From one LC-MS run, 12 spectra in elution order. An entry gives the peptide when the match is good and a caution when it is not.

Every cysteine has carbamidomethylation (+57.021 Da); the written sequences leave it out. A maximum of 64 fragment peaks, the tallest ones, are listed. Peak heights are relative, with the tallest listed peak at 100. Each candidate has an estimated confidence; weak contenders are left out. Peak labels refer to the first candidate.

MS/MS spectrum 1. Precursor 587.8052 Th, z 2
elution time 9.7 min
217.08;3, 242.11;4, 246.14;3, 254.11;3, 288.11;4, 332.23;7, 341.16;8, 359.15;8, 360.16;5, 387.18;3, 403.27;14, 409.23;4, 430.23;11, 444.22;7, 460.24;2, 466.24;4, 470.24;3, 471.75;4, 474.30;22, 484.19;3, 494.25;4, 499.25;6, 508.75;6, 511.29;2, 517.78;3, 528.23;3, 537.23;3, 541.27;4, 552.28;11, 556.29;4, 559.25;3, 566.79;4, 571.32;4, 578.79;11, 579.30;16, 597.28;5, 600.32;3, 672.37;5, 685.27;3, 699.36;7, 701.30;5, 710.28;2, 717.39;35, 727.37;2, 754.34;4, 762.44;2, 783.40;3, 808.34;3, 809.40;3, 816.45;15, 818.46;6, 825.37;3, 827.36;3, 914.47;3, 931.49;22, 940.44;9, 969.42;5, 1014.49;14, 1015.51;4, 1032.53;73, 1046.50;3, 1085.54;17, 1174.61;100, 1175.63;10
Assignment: none found
Measured neutral mass: 1173.596 Da

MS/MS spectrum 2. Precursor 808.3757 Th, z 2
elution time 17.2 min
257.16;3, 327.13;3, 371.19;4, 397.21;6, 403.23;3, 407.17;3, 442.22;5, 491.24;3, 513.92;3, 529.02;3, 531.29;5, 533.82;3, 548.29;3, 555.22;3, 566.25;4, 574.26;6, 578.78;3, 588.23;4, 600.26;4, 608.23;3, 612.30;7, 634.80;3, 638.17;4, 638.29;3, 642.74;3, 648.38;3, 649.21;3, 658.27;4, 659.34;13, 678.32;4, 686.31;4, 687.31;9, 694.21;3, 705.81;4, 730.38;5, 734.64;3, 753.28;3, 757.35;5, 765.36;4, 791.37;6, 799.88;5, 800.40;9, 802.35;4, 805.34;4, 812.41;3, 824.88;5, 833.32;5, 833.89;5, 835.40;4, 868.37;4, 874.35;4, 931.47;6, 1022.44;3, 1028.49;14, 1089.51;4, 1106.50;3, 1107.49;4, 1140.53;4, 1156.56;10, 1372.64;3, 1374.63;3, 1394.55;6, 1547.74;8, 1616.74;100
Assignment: not identified
Measured neutral mass: 1614.737 Da
A peptide near this m/z would explain some peaks: STGSQQSESLTNYSK (2+, m/z 808.87): 397.21 (y3), 612.30 (y5), 805.34 (b8), 812.41 (y7), 1028.49 (y9), 1106.50 (b11)

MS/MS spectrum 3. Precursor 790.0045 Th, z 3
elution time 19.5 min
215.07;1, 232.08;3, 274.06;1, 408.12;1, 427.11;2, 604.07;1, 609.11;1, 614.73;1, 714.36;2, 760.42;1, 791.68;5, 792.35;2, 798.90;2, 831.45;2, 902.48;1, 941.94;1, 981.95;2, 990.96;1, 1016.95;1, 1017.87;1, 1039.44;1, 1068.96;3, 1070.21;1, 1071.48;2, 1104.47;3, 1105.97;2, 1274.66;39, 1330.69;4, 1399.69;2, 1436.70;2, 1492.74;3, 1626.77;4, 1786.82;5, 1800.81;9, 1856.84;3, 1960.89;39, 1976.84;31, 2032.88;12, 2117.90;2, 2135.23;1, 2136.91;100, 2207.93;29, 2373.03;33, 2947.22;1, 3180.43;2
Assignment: no reliable match
Measured neutral mass: 2366.992 Da

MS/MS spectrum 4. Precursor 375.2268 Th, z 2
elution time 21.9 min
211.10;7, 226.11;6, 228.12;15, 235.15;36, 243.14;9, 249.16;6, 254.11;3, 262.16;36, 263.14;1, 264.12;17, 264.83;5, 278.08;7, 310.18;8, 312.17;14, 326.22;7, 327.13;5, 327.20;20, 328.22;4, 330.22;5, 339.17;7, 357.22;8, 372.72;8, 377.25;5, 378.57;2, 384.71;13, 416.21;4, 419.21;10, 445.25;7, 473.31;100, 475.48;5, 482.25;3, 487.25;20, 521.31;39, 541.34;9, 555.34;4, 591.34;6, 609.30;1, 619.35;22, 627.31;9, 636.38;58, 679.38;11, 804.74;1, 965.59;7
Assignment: none found
Measured neutral mass: 748.439 Da

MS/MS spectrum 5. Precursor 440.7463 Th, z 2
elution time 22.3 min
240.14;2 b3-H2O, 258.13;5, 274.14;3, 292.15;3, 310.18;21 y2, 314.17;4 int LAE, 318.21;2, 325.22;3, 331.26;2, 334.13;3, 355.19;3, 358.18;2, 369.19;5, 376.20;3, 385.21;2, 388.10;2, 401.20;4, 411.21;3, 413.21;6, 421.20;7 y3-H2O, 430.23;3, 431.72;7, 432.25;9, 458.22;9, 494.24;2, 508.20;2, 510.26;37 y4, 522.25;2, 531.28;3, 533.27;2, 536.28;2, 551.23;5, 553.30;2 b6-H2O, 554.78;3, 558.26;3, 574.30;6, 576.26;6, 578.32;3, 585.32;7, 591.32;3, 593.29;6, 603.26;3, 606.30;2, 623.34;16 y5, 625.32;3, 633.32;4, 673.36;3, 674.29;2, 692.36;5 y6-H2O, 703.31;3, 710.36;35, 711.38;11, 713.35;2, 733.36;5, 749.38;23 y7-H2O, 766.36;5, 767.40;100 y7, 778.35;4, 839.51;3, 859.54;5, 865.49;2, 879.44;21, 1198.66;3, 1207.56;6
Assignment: LGSLAEYK
ID confidence: 95%
Chemical formula: C40H65N9O13 | Calculated mass: 879.4702 Da | Explained intensity: 46% | Protein's organism: Flavobacterium johnsoniae | Measured neutral mass: 879.478 Da

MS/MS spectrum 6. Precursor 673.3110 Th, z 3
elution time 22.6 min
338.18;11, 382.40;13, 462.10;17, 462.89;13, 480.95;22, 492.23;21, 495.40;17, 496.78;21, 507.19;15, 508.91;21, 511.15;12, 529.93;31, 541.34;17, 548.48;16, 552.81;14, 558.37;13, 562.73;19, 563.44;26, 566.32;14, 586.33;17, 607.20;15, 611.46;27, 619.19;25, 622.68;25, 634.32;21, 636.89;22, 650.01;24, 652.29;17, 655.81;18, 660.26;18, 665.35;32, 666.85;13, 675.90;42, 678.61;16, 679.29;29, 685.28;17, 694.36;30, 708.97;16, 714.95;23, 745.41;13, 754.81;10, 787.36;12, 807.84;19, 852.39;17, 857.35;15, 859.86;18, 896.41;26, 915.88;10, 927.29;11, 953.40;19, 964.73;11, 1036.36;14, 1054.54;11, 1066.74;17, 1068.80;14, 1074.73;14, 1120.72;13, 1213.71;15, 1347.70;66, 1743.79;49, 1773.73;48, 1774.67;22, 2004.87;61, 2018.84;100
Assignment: not identified
Measured neutral mass: 2016.911 Da

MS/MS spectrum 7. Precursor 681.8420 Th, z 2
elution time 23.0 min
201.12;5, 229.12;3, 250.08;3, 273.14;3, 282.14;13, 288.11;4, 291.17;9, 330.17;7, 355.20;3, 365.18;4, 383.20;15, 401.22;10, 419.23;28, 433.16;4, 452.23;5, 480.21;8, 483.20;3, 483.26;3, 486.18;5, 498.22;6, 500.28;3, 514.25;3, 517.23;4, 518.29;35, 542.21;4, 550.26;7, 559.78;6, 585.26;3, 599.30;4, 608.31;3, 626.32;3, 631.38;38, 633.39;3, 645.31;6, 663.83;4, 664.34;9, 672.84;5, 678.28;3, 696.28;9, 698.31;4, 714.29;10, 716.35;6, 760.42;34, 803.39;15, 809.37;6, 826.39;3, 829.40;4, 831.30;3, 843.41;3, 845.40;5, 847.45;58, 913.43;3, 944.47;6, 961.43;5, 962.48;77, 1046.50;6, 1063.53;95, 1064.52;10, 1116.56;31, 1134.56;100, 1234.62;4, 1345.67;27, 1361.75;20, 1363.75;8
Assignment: no confident match
Measured neutral mass: 1361.669 Da

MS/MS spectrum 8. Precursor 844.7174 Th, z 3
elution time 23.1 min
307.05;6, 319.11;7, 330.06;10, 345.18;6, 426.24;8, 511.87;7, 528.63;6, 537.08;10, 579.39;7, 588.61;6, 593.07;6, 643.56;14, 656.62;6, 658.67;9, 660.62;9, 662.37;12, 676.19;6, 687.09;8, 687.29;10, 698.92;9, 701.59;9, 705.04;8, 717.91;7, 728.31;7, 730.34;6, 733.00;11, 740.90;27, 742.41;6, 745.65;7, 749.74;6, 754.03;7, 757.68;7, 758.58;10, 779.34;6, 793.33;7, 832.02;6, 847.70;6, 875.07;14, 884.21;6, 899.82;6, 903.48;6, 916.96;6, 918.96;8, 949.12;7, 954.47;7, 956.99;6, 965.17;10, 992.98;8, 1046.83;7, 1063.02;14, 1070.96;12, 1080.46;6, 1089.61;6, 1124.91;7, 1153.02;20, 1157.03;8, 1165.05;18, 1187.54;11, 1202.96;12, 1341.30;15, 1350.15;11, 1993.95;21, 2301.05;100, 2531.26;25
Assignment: unknown
Measured neutral mass: 2531.130 Da

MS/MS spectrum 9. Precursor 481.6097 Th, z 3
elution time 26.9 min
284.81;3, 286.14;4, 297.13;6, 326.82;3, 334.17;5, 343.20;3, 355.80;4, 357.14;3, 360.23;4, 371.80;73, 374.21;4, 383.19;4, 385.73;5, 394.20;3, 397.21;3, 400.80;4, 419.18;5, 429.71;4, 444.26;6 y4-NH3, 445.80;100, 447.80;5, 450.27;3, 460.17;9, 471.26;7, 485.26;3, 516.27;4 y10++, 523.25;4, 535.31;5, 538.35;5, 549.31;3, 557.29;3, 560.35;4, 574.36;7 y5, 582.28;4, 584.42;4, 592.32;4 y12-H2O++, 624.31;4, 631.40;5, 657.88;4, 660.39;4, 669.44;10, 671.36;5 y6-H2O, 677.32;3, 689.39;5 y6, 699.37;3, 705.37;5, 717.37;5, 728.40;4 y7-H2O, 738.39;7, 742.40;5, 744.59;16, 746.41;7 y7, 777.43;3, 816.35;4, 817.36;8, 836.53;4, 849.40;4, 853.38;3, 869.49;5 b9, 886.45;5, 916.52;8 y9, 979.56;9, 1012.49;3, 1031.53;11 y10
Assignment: IKGIDGIGDLKADK
ID confidence: 60%
Other contenders: other (confidence 40%)
Measured neutral mass: 1441.807 Da

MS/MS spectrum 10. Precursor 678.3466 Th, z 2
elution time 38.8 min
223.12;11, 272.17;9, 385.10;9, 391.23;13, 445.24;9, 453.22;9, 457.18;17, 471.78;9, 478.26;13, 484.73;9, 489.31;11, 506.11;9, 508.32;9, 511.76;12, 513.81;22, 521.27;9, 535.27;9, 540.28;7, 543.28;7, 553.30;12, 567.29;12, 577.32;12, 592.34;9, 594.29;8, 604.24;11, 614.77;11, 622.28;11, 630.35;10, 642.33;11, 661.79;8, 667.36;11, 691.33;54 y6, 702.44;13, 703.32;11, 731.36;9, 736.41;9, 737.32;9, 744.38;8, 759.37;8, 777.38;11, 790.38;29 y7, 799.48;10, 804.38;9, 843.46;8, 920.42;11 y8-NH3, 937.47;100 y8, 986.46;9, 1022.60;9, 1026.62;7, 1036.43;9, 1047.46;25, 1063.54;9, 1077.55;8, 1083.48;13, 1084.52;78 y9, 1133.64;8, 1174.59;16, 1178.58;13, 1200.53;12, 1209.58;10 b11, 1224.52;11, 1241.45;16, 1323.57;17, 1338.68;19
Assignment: TGIFFVEQSAEK
ID confidence: 90%
Chemical formula: C62H94N14O20 | Calculated mass: 1354.6769 Da | Explained intensity: 31% | Protein's organism: Flavobacterium johnsoniae | Measured neutral mass: 1354.679 Da

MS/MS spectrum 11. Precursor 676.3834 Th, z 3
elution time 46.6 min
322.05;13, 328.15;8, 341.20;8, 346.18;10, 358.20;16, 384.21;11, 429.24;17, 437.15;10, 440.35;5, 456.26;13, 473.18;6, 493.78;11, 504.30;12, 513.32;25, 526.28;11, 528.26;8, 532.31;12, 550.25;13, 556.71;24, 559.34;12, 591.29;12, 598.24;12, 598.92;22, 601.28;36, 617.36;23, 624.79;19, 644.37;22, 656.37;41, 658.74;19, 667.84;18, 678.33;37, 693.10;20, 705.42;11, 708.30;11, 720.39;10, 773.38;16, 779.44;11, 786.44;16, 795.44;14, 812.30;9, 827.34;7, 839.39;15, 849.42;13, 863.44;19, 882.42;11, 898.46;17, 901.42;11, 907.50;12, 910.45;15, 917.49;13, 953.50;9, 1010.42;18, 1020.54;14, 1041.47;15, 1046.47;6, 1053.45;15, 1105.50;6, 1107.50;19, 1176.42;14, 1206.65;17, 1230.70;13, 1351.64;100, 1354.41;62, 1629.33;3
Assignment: unassigned
Measured neutral mass: 2026.128 Da

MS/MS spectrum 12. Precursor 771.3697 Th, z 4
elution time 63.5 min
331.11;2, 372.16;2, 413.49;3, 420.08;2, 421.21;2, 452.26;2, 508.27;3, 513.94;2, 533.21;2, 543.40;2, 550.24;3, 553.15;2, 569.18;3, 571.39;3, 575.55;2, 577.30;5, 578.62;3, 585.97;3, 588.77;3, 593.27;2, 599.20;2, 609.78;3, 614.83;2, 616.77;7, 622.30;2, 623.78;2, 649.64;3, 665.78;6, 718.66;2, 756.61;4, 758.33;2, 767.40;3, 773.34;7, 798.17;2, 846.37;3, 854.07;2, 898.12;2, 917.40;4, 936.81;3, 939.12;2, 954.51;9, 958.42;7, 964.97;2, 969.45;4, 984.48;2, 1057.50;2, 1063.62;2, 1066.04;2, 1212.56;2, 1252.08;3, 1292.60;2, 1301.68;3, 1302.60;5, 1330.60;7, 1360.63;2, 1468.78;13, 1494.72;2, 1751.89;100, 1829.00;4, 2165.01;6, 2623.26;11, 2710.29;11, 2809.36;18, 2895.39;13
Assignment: no peptide assigned
Measured neutral mass: 3081.450 Da

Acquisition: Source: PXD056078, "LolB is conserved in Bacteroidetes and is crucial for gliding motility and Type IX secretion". The specimen is from Flavobacterium johnsoniae. Proteins were subjected to digestion with trypsin. Instrument: timsTOF Pro.